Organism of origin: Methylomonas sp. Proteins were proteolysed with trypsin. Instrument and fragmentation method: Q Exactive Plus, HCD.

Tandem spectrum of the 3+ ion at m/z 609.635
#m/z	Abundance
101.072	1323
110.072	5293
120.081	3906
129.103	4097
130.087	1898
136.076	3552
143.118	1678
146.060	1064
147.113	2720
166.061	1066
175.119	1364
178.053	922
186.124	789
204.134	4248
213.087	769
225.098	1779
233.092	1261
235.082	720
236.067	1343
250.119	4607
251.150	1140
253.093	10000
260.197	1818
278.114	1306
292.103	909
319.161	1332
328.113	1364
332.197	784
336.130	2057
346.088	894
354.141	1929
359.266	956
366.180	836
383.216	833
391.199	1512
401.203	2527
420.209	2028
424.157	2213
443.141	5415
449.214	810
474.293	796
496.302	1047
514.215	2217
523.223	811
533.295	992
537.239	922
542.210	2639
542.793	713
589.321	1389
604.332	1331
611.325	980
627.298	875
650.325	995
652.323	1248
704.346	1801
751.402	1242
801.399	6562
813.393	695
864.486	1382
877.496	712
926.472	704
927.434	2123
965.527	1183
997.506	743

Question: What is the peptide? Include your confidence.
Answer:
* NYLIHDGNVPDDDVLK - secure

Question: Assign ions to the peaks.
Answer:
147.11 y1+
260.20 y2+
359.27 y3+
474.29 y4+
589.32 y5+
704.35 y6+
801.40 y7+
401.20 y7++
278.11 b2+
391.20 b3+
813.39 b7+
927.43 b8+
129.10 y1-H2O+
130.09 y1-NH3+
250.12 a2+
328.11 internal PDD
346.09 internal DDD
366.18 internal IHD
424.16 internal HDGN
443.14 internal PDDD
542.21 internal PDDDV
110.07 immonium H
136.08 immonium Y
Likely co-fragmented peptide: DHTLFALTDGK, 2+, precursor 609.31. Ions: y2+ 204.13, b2+ 253.09, y3+ 319.16, b3+ 354.14, y4+ 420.21, y5+ 533.30, y6+ 604.33, y7+ 751.40, y8+ 864.49, y9+ 965.53